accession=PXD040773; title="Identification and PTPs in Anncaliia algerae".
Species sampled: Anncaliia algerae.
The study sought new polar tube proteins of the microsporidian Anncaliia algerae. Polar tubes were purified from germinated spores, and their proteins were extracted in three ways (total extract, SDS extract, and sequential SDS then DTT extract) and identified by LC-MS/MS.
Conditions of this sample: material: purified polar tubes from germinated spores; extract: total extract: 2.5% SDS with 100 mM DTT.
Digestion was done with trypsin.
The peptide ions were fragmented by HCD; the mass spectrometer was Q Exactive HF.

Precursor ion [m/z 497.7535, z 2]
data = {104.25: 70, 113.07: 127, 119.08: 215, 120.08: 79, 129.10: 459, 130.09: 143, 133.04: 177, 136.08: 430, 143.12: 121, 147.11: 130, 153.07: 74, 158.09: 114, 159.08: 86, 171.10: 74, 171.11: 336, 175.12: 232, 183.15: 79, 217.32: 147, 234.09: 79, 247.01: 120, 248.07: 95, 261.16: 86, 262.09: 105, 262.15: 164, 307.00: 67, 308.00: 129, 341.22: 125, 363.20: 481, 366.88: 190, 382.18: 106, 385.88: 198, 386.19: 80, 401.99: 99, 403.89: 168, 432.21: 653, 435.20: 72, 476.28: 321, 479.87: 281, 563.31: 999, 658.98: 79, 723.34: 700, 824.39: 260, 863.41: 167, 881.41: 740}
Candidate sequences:
  LGTC(+57.02)SITSR - 0.99
Mods: carbamidomethylation on C4
Theoretical neutral mass: 993.4913 Da
Mass error: +1.1 ppm
Explained intensity: 60%
Cleavages seen: 8 of 8
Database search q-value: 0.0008
Source protein: Serine hydroxymethyltransferase (H312_01249, A0A059F249)
Residues: 378-386
Organism: Anncaliia algerae
Observed mass: 993.492 Da
Order not shown by the fragments: none
Peak labels:
175.12,y1
262.15,y2
363.20,y3
476.28,y4
563.31,y5
723.34,y6
824.39,y7
881.41,y8
171.11,b2
158.09,y1-17
863.41,y8-18
432.21,y8-18(2+)
143.12,a2
159.08,GT internal
234.09,TC(+57.02)-28 internal
248.07,C(+57.02)S internal
262.09,TC(+57.02) internal
133.04,Imm-C(cam)